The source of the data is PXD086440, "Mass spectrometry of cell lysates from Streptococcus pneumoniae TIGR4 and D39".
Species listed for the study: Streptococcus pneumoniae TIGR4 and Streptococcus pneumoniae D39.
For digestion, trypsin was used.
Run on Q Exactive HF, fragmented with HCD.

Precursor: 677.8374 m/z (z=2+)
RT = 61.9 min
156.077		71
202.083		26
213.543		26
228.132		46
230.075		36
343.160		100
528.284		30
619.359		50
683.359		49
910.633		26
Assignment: INDLTDPVM[+15.9949]LAH [0.85]; anything else [0.15]
Modified residues: oxidation on M9 | Error: +0.3 ppm | Matched intensity: 89% | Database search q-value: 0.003 | Taxon: Streptococcus pneumoniae | Precursor neutral mass: 1353.660 Da | Termini: one end was not made by the enzyme | Stretches of unproven order: I1-N2, L4-D6, P7-A11
Annotation: 343.160 [b_3], 156.077 [y_1], 619.359 [y_6-CH4SO], 683.359 [y_6], 228.132 [b_2], 230.075 [internal ND], 528.284 [internal PVM[+15.9949]LA], 202.083 [internal ND-CO]